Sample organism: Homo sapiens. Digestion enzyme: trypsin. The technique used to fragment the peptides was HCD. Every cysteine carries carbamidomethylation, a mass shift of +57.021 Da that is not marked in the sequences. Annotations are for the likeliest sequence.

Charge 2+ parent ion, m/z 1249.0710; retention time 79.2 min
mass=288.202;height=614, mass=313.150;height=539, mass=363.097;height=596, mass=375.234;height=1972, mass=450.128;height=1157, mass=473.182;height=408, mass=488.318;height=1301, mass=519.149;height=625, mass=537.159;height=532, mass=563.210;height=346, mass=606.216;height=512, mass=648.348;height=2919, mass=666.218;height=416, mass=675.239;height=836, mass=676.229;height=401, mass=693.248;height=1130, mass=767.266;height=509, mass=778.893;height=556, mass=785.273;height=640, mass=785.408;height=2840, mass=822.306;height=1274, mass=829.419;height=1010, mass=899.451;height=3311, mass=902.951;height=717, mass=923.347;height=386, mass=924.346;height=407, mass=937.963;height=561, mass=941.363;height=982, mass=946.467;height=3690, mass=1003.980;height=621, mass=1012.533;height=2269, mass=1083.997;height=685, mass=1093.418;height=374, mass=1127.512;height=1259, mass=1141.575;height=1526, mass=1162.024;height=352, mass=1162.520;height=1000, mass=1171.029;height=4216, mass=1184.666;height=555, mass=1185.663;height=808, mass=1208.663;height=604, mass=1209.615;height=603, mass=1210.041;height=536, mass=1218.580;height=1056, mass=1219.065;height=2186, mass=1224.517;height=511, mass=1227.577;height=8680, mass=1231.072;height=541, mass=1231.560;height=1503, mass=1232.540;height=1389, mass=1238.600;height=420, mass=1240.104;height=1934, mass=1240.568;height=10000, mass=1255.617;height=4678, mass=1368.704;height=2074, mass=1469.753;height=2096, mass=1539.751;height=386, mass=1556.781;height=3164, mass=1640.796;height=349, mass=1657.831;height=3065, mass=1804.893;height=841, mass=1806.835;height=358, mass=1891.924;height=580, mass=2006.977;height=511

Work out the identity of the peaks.
y2 +LR (288.202); y3 +S (375.234); y4 +L (488.318); y5 +C (648.348); y6 +H (785.408); y7 +N (899.451); y8 +L (1012.533); y9 +E (1141.575); y10 +N (1255.617); y11 +I (1368.704); y12 +T (1469.753); y13 +S (1556.781); y13++ (778.893); y14 +T (1657.831); y14++ (829.419); y15 +F (1804.893); y15++ (902.951); y16 +S (1891.924); y16++ (946.467); y17++ +D (1003.980); y18++ +C (1083.997); y19++ +S (1127.512); y20++ +S (1171.029); b5 (606.216); b6 +S (693.248); b8 +FT (941.363); b20++ (1162.024); y10-NH3 (1238.600); y13-NH3 (1539.751); y14-NH3 (1640.796); y16-NH3++ (937.963); y20-NH3++ (1162.520); b3-H2O (313.150); b4-H2O (473.182); b6-H2O (675.239); b7-H2O (822.306); b8-H2O (923.347); b11-H2O (1224.517); p-NH3++ (1240.568); int(SCD) (363.097); int(SSCD) (450.128); b8-H2O isotope (924.346)

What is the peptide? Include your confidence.
[+43.0058]-LSSCDSFTSTINELNHCLSLR (confident, 99%)

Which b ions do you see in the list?
b5, b6, b8 and b20.